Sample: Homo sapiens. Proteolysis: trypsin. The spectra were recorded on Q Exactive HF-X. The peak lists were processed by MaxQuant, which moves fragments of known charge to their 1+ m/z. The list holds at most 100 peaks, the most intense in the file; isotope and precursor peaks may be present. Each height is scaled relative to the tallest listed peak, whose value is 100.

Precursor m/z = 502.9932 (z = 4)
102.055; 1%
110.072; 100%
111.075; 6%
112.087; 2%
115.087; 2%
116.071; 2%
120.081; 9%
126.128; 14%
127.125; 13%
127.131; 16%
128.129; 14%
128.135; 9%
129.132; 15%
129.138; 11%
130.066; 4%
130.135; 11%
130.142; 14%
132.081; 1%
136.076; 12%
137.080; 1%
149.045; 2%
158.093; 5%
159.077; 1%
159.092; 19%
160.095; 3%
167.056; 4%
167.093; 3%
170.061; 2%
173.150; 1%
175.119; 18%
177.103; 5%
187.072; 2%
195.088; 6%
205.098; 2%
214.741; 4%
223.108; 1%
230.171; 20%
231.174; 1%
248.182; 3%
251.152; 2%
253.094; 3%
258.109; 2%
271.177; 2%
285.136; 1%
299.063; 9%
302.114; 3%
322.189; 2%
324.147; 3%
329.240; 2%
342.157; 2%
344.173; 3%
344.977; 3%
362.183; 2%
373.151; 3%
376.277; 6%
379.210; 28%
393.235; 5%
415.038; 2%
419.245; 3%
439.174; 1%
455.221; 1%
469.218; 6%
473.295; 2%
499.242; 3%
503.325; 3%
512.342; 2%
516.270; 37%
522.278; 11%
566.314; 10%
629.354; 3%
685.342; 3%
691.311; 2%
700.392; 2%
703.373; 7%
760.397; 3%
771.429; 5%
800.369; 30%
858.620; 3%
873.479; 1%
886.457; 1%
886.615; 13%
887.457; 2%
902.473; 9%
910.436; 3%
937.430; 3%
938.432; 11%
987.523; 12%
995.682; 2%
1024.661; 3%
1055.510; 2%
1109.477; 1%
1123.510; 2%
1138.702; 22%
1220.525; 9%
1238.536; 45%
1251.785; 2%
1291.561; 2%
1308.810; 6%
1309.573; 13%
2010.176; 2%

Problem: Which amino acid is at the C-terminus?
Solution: Arginine [R].

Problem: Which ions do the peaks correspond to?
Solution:
m/z 175.119: y(1)
m/z 322.189: y(2)
m/z 379.210: y(3)
m/z 516.270: y(4)
m/z 629.354: y(5)
m/z 700.392: y(6)
m/z 771.429: y(7)
m/z 886.457: y(8)
m/z 393.235: b(1)
m/z 522.278: b(2)
m/z 685.342: b(3)
m/z 800.369: b(4)
m/z 937.430: b(5)
m/z 469.218: b(5) 2+
m/z 1123.510: b(6)
m/z 1238.536: b(7)
m/z 1309.573: b(8)
m/z 158.093: y(1)-NH3
m/z 362.183: y(3)-NH3
m/z 499.242: y(4)-NH3
m/z 1055.510: y(9)-NH3
m/z 1220.525: b(7)-H2O
m/z 1291.561: b(8)-H2O
m/z 159.077: internal DA-CO
m/z 167.093: internal HG-CO
m/z 177.103: internal GF-CO
m/z 187.072: internal DA
m/z 195.088: internal HG
m/z 205.098: internal GF
m/z 251.152: internal IH
m/z 253.094: internal DH
m/z 258.109: internal DAA
m/z 302.114: internal WD
m/z 324.147: internal HW
m/z 342.157: internal HGF
m/z 373.151: internal WDA
m/z 439.174: internal DHW
m/z 102.055: imm(E)
m/z 110.072: imm(H)
m/z 112.087: imm(R-NH3)
m/z 120.081: imm(F)
m/z 136.076: imm(Y)
m/z 159.092: imm(W)
m/z 230.171: cleaved tag
m/z 126.128: reporter
m/z 127.125: reporter
m/z 127.131: reporter
m/z 128.129: reporter
m/z 128.135: reporter
m/z 129.132: reporter
m/z 129.138: reporter
m/z 130.135: reporter
m/z 130.142: reporter
m/z 111.075: imm(H) 13C
m/z 137.080: imm(Y) 13C
m/z 160.095: imm(W) 13C
m/z 231.174: cleaved tag 13C

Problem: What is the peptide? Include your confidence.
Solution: [+229.1629]-YEYDHWDAAIHGFR [0.99]

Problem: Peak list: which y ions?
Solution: y1, y2, y3, y4, y5, y6, y7 and y8.

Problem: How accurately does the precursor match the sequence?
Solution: Using the theoretical m/z of 502.9930, one obtains an error of +0.3 ppm.

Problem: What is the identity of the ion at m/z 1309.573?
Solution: m/z 1309.573 is assigned as b(8), that is, the first 8 residues (YEYDHWDA), charge 1+.

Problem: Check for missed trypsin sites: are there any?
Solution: No site was missed.